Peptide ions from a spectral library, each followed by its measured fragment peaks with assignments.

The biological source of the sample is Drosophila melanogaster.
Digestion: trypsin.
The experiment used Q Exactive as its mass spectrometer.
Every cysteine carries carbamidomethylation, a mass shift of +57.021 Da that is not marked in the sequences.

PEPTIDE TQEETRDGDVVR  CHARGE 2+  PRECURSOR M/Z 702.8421
112.087, 49 (imm. R-NH3)
119.082, 121
129.103, 25
157.109, 38 (y1-H2O)
158.093, 42 (y1-NH3)
175.119, 728 (y1)
195.075, 71
212.103, 45 (b2-H2O)
230.113, 261 (b2)
257.160, 77 (y2-NH3)
274.189, 57 (y2)
359.156, 52 (b3)
373.256, 1000 (y3)
385.224, 18
386.228, 20
459.244, 408 (y8(2+))
488.199, 17 (b4)
516.717, 62 (b9(2+))
523.764, 174 (y9(2+))
545.230, 24
545.305, 439 (y5)
552.257, 38
566.252, 19 (b10(2+))
585.776, 18
588.288, 57 (y10(2+))
634.800, 17
642.320, 36 (y6-H2O)
643.302, 18 (y6-NH3)
643.806, 46 (y11-NH3(2+))
652.314, 56 (y11(2+))
660.334, 119 (y6)
663.304, 21
671.822, 25
672.817, 19
676.321, 51
680.827, 552
684.341, 89
685.321, 121
687.332, 17
693.350, 188
693.840, 406 (prec-H2O(2+))
745.346, 56 (b6)
763.363, 47
799.407, 21 (y7-NH3)
816.346, 15
860.375, 367 (b7)
877.410, 16
900.450, 105 (y8-NH3)
902.392, 16
928.419, 15
935.411, 19
988.396, 24
989.415, 16
1029.503, 106 (y9-NH3)
1032.425, 801 (b9)
1115.519, 46
1116.497, 17
1131.494, 188 (b10)
1140.522, 17
1158.536, 266 (y10-NH3)
1202.568, 117 (a11)
1230.561, 322 (b11)
1248.569, 49
1269.583, 19
Posterior probability: 99%

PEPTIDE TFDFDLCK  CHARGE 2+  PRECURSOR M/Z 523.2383
74.061, 144 (a1)
84.045, 82
84.081, 55 (imm. K-NH3)
86.097, 365 (imm. L/I)
89.060, 27
101.071, 115
102.055, 106
110.072, 51
120.081, 278 (imm. F)
129.103, 98 (y1-H2O)
130.050, 26
130.086, 30 (y1-NH3)
133.043, 34 (imm. C(cam))
136.076, 38
145.061, 22
147.113, 59 (y1)
156.077, 161
169.134, 26
173.056, 84
173.128, 17
175.119, 17
176.107, 44
177.101, 42
185.165, 67
187.072, 23
197.129, 40
201.124, 49
203.118, 28
213.160, 27
215.138, 30
221.129, 1000 (a2)
227.114, 114
235.108, 46 (int. FD-CO)
243.134, 28
249.124, 104 (b2)
263.103, 80 (int. FD)
274.123, 22 (int. LC)
284.088, 26
289.133, 34 (y2-H2O)
301.060, 44
302.098, 193
303.059, 16
304.164, 26
307.144, 269 (y2)
364.151, 43 (b3)
375.200, 22
378.130, 156 (int. DFD)
383.204, 38
415.184, 26
420.228, 122 (y3)
463.221, 20
491.214, 49 (int. DFDL)
530.272, 54
531.277, 78
535.256, 85 (y4)
629.342, 38
630.343, 62
682.323, 151 (y5)
690.348, 16
716.357, 17
743.427, 30
797.351, 397 (y6)
944.417, 51 (y7)
945.433, 20
Posterior probability: 99%

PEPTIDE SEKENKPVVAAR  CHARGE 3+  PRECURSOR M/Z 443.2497
102.055, 35 (imm. E)
121.065, 110
126.055, 76
129.102, 821
133.086, 173
154.050, 107
158.092, 28 (y1-NH3)
165.091, 66
169.134, 256 (int. PV-CO)
171.076, 112
175.119, 141 (y1)
177.112, 66
189.087, 437 (a2)
197.129, 154 (int. PV)
209.093, 42
217.082, 193 (b2)
226.119, 99
229.130, 45 (y2-NH3)
239.095, 53
240.134, 110 (int. EK-H2O)
243.145, 63 (int. NK)
246.156, 53 (y2)
258.145, 30 (int. EK)
277.216, 33
296.197, 33 (int. PVV)
300.166, 38 (y3-NH3)
306.695, 375 (y6(2+))
317.193, 313 (y3)
327.166, 54 (b3-H2O)
334.708, 33
337.151, 72
345.177, 41 (b3)
350.171, 33 (b6-NH3(2+))
354.177, 30 (int. KEN-H2O)
355.158, 45
365.549, 71
370.743, 32 (y7(2+))
371.224, 109 (y10(3+))
372.187, 49 (int. KEN)
407.209, 60 (b7(2+))
408.235, 59
416.262, 875 (y4)
427.763, 33 (y8(2+))
434.233, 29
437.574, 75 (prec-NH3(3+))
456.209, 70 (b4-H2O)
474.220, 128 (b4)
483.272, 122
488.294, 60
492.285, 59 (y9(2+))
500.283, 141 (int. KENK)
515.330, 442 (y5)
547.821, 68 (y10-NH3(2+))
556.333, 296 (y10(2+))
571.237, 42 (b5-NH3)
588.263, 94 (b5)
597.337, 32
612.384, 1000 (y6)
696.403, 29
699.333, 50 (b6-NH3)
716.356, 104 (b6)
740.478, 32 (y7)
854.522, 60 (y8)
983.562, 31 (y9)
Posterior probability: 99%

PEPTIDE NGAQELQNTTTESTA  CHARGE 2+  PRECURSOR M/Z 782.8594
129.102, 212
161.092, 207
171.077, 154
172.071, 326 (b2)
173.092, 201 (y2-H2O)
185.092, 133
189.087, 529
191.103, 799 (y2)
199.108, 421
203.103, 141
215.115, 143 (a3)
226.083, 213 (b3-NH3)
226.119, 266
227.103, 635
231.098, 229
242.114, 292
243.109, 716 (b3)
258.109, 199
260.122, 217 (y3-H2O)
278.135, 272 (y3)
297.156, 176
300.119, 350
302.135, 384
354.137, 128 (b4-NH3)
371.160, 303
373.174, 145
401.168, 114
426.199, 230
444.210, 738
472.209, 115
478.727, 149
483.182, 208 (b5-NH3)
484.205, 155
500.209, 409 (b5)
511.233, 189
520.242, 175
529.226, 121
557.256, 138
557.760, 144
561.764, 177
568.276, 118
570.769, 125
590.279, 158
595.285, 121 (b6-H2O)
596.271, 229 (b6-NH3)
599.225, 116
613.294, 400 (b6)
626.424, 239
661.314, 272
663.342, 216
723.456, 192
724.333, 149 (b7-NH3)
741.353, 300 (b7)
790.365, 147
838.368, 124 (b8-NH3)
842.351, 173
855.398, 167 (b8)
863.467, 180
887.412, 1000
939.424, 138 (b9-NH3)
956.444, 198 (b9)
1022.453, 115
1039.479, 120 (b10-H2O)
1113.509, 470
Posterior probability: 99%

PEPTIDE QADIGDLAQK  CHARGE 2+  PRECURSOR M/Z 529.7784
83.061, 29
84.045, 175 (imm. Q-NH3)
84.081, 84 (imm. K-NH3)
86.097, 1000 (imm. L/I)
88.040, 78 (imm. D)
101.071, 236 (a1)
102.055, 60
129.102, 175 (y1-H2O)
130.086, 108 (y1-NH3)
147.113, 212 (y1)
154.097, 109
155.081, 207
172.108, 215 (a2)
182.092, 121 (b2-H2O)
183.077, 148 (b2-NH3)
200.103, 168 (b2)
201.123, 241 (int. DI-CO)
229.118, 56 (int. DI)
239.150, 40
240.134, 66
257.161, 119 (y2-H2O)
258.145, 201 (y2-NH3)
275.171, 175 (y2)
286.139, 117 (int. DIG)
297.119, 150 (b3-H2O)
298.102, 141 (b3-NH3)
303.177, 36
311.172, 33
315.130, 86 (b3)
329.182, 38 (y3-NH3)
346.209, 196 (y3)
357.177, 100 (int. ADIG)
382.209, 33
383.193, 191
401.168, 33 (int. DIGD)
410.203, 47 (b4-H2O)
411.187, 53 (b4-NH3)
459.293, 250 (y4)
467.226, 29 (b5-H2O)
468.208, 31 (b5-NH3)
485.236, 44 (b5)
489.241, 76
512.261, 59
520.773, 525 (prec-H2O(2+))
574.320, 90 (y5)
582.252, 217 (b6-H2O)
583.247, 71
585.289, 30
604.269, 108
614.317, 47 (y6-NH3)
627.347, 38
631.341, 859 (y6)
645.357, 31
695.336, 131 (b7-H2O)
717.353, 32
741.390, 38
744.425, 141 (y7)
766.373, 130 (b8-H2O)
774.398, 34
842.433, 43 (y8-NH3)
859.453, 224 (y8)
870.432, 55
894.431, 48 (b9-H2O)
930.490, 59 (y9)
Posterior probability: 99%